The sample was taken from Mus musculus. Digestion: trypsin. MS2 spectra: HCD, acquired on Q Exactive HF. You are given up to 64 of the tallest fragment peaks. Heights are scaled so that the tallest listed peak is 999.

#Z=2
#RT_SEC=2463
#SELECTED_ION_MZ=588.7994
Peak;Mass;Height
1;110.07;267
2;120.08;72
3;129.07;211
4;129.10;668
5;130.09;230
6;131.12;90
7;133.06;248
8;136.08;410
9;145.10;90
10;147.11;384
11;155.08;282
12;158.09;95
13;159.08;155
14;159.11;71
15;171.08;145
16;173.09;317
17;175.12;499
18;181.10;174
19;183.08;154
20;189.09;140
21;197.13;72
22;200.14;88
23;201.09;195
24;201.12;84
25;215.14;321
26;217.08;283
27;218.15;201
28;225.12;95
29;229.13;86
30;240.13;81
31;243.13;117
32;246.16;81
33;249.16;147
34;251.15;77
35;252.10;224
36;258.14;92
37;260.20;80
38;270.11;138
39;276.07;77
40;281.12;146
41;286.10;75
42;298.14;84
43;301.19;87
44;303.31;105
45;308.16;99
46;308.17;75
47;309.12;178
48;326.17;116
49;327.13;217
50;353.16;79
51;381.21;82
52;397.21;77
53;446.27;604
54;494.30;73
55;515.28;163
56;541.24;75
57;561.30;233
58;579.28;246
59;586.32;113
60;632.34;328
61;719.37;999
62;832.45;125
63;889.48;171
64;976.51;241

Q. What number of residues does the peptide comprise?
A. 12 amino acid residues.

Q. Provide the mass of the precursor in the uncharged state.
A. It is 1175.584 Da, since (m/z − 1.00728) × 2 gives that value.

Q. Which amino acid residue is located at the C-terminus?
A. The residue is arginine (R).

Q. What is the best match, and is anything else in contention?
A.
  EASGLSADSLAR	99%

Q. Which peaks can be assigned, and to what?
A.
- 175.12: y1
- 246.16: y2
- 446.27: y4
- 561.30: y5
- 632.34: y6
- 719.37: y7
- 832.45: y8
- 889.48: y9
- 976.51: y10
- 201.09: b2
- 158.09: y1-NH3
- 229.13: y2-NH3
- 308.16: y6-NH3(2+)
- 183.08: b2-H2O
- 270.11: b3-H2O
- 327.13: b4-H2O
- 173.09: a2
- 240.13: int SGL-H2O
- 258.14: int SGL

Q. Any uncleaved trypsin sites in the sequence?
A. Missed cleavages: none.

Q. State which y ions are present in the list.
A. y1, y2, y4, y5, y6, y7, y8, y9 and y10.

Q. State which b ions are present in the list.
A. b2.

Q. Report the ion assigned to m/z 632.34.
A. It is y6 at m/z 632.34: the last 6 residues (ADSLAR), charge 1+.